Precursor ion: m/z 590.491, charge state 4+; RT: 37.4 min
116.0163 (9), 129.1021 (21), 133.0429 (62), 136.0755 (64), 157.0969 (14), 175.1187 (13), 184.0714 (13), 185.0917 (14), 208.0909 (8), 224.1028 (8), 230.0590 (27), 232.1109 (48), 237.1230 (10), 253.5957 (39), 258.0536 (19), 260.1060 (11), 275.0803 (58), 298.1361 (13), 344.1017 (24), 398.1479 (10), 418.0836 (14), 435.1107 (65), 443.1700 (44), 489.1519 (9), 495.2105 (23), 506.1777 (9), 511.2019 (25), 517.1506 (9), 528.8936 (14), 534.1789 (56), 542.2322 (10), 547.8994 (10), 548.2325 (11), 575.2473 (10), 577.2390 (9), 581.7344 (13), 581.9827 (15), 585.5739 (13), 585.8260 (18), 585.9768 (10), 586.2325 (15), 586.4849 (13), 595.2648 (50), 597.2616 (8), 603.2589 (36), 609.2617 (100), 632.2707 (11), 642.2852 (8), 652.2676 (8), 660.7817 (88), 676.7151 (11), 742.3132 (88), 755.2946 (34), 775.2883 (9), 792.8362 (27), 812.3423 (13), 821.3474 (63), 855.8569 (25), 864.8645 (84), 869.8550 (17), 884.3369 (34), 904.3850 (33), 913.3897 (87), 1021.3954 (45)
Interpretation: C[+57.0215]NC[+57.0215]VPSGTYGNKHEC[+57.0215]PC[+57.0215]YR (confident, 99%)
Formula: C95H143N31O32S4
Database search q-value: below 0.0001
Stretches of unproven order: C1-N2, P16-Y18
Peaks accounted for:
mz,ion
175.1187,y1 +R
595.2648,y4 +PC[+57.0215]Y
298.1361,y4(2+)
755.2946,y5 +C[+57.0215]
884.3369,y6 +E
1021.3954,y7 +H
511.2019,y7(2+)
575.2473,y8(2+) +K
632.2707,y9(2+) +N
660.7817,y10(2+) +G
742.3132,y11(2+) +Y
495.2105,y11(3+)
792.8362,y12(2+) +T
528.8936,y12(3+)
821.3474,y13(2+) +G
547.8994,y13(3+)
864.8645,y14(2+) +S
913.3897,y15(2+) +P
609.2617,y15(3+)
642.2852,y16(3+) +V
275.0803,b2 +C[+57.0215]N
435.1107,b3 +C[+57.0215]
534.1789,b4 +V
775.2883,b7 +PSG
652.2676,y10-17(2+)
812.3423,y13-18(2+)
855.8569,y14-18(2+)
904.3850,y15-18(2+)
258.0536,b2-17
418.0836,b3-17
517.1506,b4-17
133.0429,a1
586.2325,precursor-17(4+)
157.0969,int(PS-28)
185.0917,int(PS)
232.1109,int(C[+57.0215]V-28)
260.1060,int(C[+57.0215]V)
136.0755,imm(Y)
548.2325,y13(3+) M+1
586.4849,precursor-17(4+) M+1

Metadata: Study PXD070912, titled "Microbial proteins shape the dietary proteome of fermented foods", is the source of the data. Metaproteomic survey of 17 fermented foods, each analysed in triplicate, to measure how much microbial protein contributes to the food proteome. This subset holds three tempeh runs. The peptides result from digestion with trypsin. Spectra were recorded on Orbitrap Exploris 480 using HCD fragmentation.